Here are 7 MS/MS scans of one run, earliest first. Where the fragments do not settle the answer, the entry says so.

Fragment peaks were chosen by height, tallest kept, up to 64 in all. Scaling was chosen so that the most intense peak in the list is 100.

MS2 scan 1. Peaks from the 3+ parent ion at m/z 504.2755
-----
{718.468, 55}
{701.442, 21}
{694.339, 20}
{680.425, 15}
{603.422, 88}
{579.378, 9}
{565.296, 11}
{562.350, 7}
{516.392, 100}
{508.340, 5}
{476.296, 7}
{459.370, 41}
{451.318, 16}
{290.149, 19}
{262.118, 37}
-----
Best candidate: [TMTpro]-MEEHTQK[TMTpro] (95%)
Matched intensity: 17% | From protein: Serine/threonine-protein kinase 10 (STK10, O94804) | Location: 684-690 | Measured neutral mass: 1509.805 Da | Order taken from the database: M1-E2
Ion assignments: 451.318 [y1+]; 562.350 [y2-NH3+]; 565.296 [b2+]; 579.378 [y2+]; 680.425 [y3+]; 694.339 [b3+]

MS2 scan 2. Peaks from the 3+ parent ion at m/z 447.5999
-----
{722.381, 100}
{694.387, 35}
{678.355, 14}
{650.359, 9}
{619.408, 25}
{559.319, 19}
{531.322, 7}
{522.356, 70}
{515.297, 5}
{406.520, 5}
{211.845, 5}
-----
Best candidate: [TMTpro]-ASMQPAK[TMTpro] (40%)
Measured neutral mass: 1339.778 Da
Ion assignments: 522.356 [y2+]; 619.408 [y3+]; 694.387 [a4+]; 722.381 [b4+]

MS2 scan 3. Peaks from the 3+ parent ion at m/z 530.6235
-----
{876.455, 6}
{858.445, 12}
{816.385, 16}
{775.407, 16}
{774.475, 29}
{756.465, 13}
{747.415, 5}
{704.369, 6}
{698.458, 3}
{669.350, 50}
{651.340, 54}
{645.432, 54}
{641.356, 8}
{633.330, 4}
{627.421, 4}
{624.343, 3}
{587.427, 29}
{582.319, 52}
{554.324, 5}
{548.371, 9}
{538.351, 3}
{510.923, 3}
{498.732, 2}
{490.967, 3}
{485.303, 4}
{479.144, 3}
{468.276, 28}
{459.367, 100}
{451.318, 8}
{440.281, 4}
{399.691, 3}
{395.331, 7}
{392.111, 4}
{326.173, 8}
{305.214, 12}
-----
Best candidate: no peptide assigned
Measured neutral mass: 1588.849 Da

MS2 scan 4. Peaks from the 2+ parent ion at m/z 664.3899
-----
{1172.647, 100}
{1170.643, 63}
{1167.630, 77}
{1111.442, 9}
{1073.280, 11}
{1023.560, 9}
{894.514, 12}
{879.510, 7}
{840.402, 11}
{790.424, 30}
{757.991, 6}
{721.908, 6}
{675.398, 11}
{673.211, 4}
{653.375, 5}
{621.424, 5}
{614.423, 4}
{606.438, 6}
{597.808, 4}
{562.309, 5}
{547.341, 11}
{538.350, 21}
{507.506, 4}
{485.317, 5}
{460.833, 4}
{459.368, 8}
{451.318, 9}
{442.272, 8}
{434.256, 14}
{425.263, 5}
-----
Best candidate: [TMTpro]-EALGDSK[TMTpro] (65%)
Measured neutral mass: 1326.765 Da
Ion assignments: 434.256 [b1+]; 451.318 [y1+]; 538.350 [y2+]; 653.375 [y3+]; 675.398 [b4+]; 790.424 [b5+]; 894.514 [y6+]

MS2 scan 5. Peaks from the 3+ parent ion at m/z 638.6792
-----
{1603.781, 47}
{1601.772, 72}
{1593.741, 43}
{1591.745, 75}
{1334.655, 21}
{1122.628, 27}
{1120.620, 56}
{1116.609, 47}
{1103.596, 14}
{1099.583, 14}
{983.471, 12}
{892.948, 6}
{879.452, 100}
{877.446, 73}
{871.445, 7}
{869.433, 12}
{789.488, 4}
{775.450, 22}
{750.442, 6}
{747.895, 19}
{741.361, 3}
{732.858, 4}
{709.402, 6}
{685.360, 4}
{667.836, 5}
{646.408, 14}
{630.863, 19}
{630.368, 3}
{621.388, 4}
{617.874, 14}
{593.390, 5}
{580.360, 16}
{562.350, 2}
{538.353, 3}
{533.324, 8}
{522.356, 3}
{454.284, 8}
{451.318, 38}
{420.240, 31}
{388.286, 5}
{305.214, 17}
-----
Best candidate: [TMTpro]-DILERNC[Carbamidomethyl]EEK[TMTpro] (99%)
Matched intensity: 25% | From protein: Sortilin (SORT1, Q99523) | Location: 606-615 | Measured neutral mass: 1913.016 Da | Order taken from the database: none
Ion assignments: 305.214 [tag ion]; 420.240 [b1+]; 451.318 [y1+]; 533.324 [b2+]; 562.350 [y2-H2O+]; 580.360 [y2+]; 646.408 [b3+]; 667.836 [b8++]; 709.402 [y3+]; 747.895 [y9++]; 775.450 [b4+]; 869.433 [y4+]; 983.471 [y5+]; 1334.655 [b8+]

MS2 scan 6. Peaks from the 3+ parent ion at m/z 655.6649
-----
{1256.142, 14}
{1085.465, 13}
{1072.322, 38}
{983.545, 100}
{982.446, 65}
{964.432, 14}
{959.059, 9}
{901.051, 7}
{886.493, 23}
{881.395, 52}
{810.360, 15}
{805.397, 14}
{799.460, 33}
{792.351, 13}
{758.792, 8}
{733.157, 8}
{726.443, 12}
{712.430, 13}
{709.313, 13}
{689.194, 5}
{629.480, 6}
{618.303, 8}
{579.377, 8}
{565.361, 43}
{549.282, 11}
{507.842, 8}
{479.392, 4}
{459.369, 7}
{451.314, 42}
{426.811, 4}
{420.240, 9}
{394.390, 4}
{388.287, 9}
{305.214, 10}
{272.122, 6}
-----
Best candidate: [TMTpro]-DEC[Carbamidomethyl]TATPSSFNK[TMTpro] (99%)
Matched intensity: 71% | From protein: Dystonin (DST, Q03001) | Location: 2059-2070 | Measured neutral mass: 1963.973 Da | Order taken from the database: none
Ion assignments: 272.122 [int(PSS)]; 305.214 [tag ion]; 420.240 [b1+]; 451.314 [y1+]; 549.282 [b2+]; 565.361 [y2+]; 709.313 [b3+]; 712.430 [y3+]; 792.351 [b4-H2O+]; 799.460 [y4+]; 810.360 [b4+]; 881.395 [b5+]; 886.493 [y5+]; 964.432 [b6-H2O+]; 982.446 [b6+]; 983.545 [y6+]

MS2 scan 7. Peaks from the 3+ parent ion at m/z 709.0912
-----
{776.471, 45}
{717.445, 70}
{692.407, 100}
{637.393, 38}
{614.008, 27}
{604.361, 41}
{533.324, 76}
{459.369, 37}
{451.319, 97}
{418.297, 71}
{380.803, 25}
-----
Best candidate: [TMTpro]-IDALLSSSQIRWK[TMTpro] (95%)
Matched intensity: 70% | From protein: Spermatogenesis-defective protein 39 homolog (VIPAS39, Q9H9C1) | Location: 480-492 | Measured neutral mass: 2124.252 Da | Order taken from the database: L5-R11
Ion assignments: 418.297 [b1+]; 451.319 [y1+]; 533.324 [b2+]; 604.361 [b3+]; 637.393 [y2+]; 717.445 [b4+]; 776.471 [y3-NH3+]

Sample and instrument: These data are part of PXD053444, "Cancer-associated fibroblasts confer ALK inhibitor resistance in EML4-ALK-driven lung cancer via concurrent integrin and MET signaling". The specimen is from Homo sapiens. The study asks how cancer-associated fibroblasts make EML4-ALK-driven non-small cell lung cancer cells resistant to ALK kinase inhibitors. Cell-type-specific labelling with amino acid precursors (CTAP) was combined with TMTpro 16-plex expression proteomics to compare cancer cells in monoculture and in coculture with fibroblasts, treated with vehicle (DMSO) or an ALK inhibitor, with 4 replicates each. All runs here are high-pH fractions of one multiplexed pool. Experimental condition: run type: fraction series; extract: whole proteome (no phospho-enrichment); tmt channels: vehicle (DMSO) or ALK inhibitor (AL1), monoculture or coculture with fibroblasts, 4 replicates each; fraction: 10. The proteins underwent trypsin digestion. Note that the instrument was Q Exactive.